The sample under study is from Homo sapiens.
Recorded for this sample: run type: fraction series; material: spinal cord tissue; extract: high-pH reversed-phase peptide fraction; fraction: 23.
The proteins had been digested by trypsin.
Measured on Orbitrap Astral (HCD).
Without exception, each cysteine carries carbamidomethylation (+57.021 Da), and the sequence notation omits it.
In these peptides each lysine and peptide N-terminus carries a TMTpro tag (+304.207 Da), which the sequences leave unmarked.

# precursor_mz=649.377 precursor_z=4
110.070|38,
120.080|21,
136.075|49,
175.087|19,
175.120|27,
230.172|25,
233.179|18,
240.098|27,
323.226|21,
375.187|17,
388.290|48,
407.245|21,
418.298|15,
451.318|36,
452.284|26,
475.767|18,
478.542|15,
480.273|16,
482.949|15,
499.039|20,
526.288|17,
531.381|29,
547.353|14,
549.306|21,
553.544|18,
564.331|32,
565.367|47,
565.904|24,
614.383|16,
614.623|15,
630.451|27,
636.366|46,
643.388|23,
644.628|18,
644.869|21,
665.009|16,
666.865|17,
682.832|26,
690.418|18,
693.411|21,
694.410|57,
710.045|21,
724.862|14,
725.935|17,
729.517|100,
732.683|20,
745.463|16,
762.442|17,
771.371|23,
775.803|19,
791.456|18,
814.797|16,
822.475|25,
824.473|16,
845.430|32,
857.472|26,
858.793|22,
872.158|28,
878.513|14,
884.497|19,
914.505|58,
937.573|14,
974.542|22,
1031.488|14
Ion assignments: 914.505 y_8, 694.410 b_3, 565.367 b_2, 175.120 y_1, 452.284 b_1, 822.475 b_4, 643.388 y_5, 120.080 immonium F, 644.869 prec-H2O^4+, 547.353 b_2-H2O, 878.513 y_13-NH3^2+
Interpretation: FLEQQNKALAAELNQLR
Match confidence: good, 90%
Molecular formula: C103[13C]14H194N28[15N]4O33 | Share of listed intensity explained: 21% | Protein match: Glial fibrillary acidic protein (GFAP, P14136) | Species: Homo sapiens | Residues the ladder does not order: Q5-L9, A10-E12, L13-L16